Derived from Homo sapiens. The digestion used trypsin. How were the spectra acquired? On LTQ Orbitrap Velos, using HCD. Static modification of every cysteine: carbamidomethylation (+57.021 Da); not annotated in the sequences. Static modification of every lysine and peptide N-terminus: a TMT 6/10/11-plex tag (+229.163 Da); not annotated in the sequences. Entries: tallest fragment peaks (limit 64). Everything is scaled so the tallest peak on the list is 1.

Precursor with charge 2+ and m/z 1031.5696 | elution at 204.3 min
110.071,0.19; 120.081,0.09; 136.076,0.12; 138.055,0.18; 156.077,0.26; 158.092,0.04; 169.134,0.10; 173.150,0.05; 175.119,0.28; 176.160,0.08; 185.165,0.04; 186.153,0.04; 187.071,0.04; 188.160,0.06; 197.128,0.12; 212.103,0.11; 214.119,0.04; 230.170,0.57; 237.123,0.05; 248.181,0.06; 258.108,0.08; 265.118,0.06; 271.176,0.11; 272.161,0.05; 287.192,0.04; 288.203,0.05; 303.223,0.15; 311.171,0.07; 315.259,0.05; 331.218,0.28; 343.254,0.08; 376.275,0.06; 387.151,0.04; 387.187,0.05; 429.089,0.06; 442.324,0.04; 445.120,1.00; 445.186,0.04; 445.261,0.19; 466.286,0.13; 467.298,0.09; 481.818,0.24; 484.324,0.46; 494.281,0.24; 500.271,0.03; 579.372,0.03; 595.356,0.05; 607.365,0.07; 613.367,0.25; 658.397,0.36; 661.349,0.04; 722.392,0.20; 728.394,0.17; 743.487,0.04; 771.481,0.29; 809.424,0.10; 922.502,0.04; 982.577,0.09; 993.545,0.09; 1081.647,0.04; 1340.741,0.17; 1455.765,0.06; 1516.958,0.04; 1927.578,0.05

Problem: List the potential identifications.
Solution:
* TYIN(+0.98)SLAILDDEPVIR (confidence 0.99)

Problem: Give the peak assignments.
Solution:
175.119,y1
288.203,y2
484.324,y4
613.367,y5
728.394,y6
1340.741,y12
1455.765,y13
331.218,b1
494.281,b2
607.365,b3
722.392,b4
809.424,b5
922.502,b6
993.545,b7
158.092,y1-NH3
271.176,y2-NH3
467.298,y4-NH3
595.356,y5-H2O
303.223,a1
466.286,a2
579.372,a3
272.161,internal SLA
387.187,internal N(+0.98)SLA
136.076,immonium Y
230.170,cleaved tag

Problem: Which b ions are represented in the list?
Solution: b1, b2, b3, b4, b5, b6 and b7.

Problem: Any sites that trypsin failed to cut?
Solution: No missed sites.